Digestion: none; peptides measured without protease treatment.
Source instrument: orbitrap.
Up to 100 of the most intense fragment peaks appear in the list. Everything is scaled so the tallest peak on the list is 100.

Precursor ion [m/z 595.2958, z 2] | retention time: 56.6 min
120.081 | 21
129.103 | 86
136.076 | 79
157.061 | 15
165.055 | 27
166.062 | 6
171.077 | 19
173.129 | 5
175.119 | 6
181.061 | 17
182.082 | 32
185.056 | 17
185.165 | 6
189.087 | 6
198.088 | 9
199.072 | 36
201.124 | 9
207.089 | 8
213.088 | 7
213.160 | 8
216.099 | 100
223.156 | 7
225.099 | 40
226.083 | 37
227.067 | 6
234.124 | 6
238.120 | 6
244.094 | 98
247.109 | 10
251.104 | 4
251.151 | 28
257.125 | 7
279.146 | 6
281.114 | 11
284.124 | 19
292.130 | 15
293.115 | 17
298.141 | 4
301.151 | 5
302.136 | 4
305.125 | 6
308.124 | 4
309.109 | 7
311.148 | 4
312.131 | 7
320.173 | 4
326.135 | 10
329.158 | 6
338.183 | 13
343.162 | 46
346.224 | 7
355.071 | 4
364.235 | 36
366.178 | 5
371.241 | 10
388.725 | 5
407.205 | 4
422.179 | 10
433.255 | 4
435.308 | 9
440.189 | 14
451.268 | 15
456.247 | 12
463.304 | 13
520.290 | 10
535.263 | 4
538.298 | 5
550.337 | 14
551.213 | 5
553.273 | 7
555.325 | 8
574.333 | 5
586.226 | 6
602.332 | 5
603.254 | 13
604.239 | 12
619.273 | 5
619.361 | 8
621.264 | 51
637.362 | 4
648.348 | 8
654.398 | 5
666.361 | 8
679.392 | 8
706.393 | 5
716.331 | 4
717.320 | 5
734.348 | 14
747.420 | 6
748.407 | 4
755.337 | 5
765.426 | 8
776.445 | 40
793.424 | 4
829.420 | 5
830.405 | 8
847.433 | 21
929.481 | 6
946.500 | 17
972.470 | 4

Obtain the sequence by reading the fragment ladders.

The 2+ precursor at m/z 595.2958 corresponds to a neutral mass of 1188.577 Da.

y ladder, starting at 19.018 for water plus a proton, read from the C-terminus:
y1 182.082: +163.064 = Y
y ion 621.264: +439.182 = a gap, left open
y ion 734.348: +113.084 = L/I
y ion 847.433: +113.085 = L/I
y ion 946.500: +99.067 = V
The whole peptide (MH+) lies 243.08 above the last y ion, matching tentatively D + Q, or E + N, or G + W, order unknown

With a proton (1.007) as the starting point, the b ladder from the N-terminus reads:
b2 244.094: +243.087 = tentatively D + Q, or E + N, or G + W, order unknown
b3 343.162: +99.068 = V
b4 456.247: +113.085 = L/I
b6 706.393: +250.146 = tentatively H + L/I, order unknown
b7 793.424: +87.031 = S
Mass difference, last b ion to MH+ minus H2O: 378.15 = a gap, left open

Across the two ladders, b 706.393 to the complement of y 621.264: 137.07 = H
Across the two ladders, b 793.424 to the complement of y 182.082: 215.09 = tentatively N + T, or Q + S, order unknown

What the steps support is (243.087 Da)VLLHS(215.09 Da)Y; they leave the rest open. Leu and Ile weigh the same, so both are written L.

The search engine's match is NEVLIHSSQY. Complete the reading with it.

The gap of 243.087 is NE, calculated 243.086.
The gap of 215.09 is SQ, calculated 215.091.
Total: 1188.578 Da calculated, 1188.577 Da from the precursor.

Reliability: high, 99%
Peaks accounted for: y1 182.082 | y5 621.264 | y6 734.348 | y7 847.433 | y8 946.500 | b2 244.094 | b3 343.162 | b4 456.247 | b6 706.393 | b7 793.424 | y2-H2O 292.130 | y2-NH3 293.115 | y5-H2O 603.254 | y5-NH3 604.239 | y6-H2O 716.331 | y6-NH3 717.320 | y7-H2O 829.420 | y7-NH3 830.405 | y8-NH3 929.481 | b2-H2O 226.083 | b2-NH3 227.067 | b3-NH3 326.135 | a2 216.099 | a7 765.426 | int(VL-CO) 185.165 | int(HS-H2O) 207.089 | int(VL) 213.160 | int(IH-CO) 223.156 | int(HS) 225.099 | int(IH) 251.151 | int(HSS) 312.131 | int(IHS-H2O) 320.173 | int(IHS) 338.183 | int(LIH) 364.235 | int(HSSQ) 440.189 | int(LIHS) 451.268 | int(VLIH) 463.304 | imm(Y) 136.076